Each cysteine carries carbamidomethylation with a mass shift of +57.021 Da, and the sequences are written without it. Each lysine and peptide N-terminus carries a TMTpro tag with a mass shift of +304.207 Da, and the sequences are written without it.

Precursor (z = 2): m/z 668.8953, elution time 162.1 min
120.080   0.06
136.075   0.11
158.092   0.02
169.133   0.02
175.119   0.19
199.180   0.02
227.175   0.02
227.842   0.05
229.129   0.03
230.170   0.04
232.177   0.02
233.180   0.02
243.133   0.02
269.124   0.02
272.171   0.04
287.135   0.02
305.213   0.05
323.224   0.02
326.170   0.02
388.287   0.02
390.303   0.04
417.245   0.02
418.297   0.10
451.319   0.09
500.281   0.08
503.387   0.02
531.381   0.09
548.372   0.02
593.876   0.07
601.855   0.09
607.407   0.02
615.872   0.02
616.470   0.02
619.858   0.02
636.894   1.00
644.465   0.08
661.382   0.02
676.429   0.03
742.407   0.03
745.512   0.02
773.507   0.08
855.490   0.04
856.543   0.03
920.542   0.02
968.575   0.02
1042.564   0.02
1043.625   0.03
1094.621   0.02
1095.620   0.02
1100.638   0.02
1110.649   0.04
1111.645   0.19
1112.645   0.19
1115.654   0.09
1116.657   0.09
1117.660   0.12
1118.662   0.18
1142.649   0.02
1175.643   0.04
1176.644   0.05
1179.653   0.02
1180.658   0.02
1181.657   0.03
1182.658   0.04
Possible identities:
- LIIEM[Oxidation]LER	0.99
Mods: oxidation on M5; Chemical formula: C53[13C]7H106N12[15N]2O17S; Calculated monoisotopic mass: 1335.7757 Da; Explained intensity: 48%; Cleavages seen: 6 of 7; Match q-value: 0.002; Order not fixed by the main ion series: L6-E7
Peak labels: prec-CH4SO²⁺ = 636.894, y1 = 175.119, b1 = 418.297, b2 = 531.381, y4-CH4SO = 500.281, b4 = 773.507, b3 = 644.465, cleaved tag = 305.213, a1 = 390.303, y7-CH4SO = 855.490, b5-CH4SO = 856.543, y6-CH4SO = 742.407, y3 = 417.245, y2-NH3 = 287.135, a3 = 616.470, a4 = 745.512, y1-NH3 = 158.092, a2 = 503.387, b5 = 920.542

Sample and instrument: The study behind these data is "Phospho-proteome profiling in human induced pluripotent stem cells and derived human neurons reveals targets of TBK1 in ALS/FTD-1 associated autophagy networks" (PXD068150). The origin of the sample is Homo sapiens. The sample: method: TMTpro 18-plex, Orbitrap HCD MS2. The enzyme used for digestion was trypsin. Fragmentation used: HCD.